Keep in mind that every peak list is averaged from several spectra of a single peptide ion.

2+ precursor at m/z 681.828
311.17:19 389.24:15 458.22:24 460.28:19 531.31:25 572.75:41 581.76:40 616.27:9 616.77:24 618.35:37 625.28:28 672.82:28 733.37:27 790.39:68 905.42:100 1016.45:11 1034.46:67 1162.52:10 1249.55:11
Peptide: LSQEDGDSAATLR
Reliability: 0.99
Close rivals: none
Mods: none
Chemical formula: C54H91N17O24
Calculated monoisotopic mass: 1361.6423 Da
Stretches of unproven order: T11-R13
Interpreted peaks: 311.17 [b3-H2O], 389.24 [y3], 458.22 [b4], 460.28 [y4], 531.31 [y5], 572.75 [y11-H2O++], 581.76 [y11++], 616.27 [y12-H2O++], 616.77 [y12-NH3++], 618.35 [y6], 625.28 [y12++], 672.82 [prec-H2O++], 733.37 [y7], 790.39 [y8], 905.42 [y9], 1016.45 [y10-H2O], 1034.46 [y10], 1162.52 [y11], 1249.55 [y12]

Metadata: Organism: Zea mays. Precursor fragmentation: CID.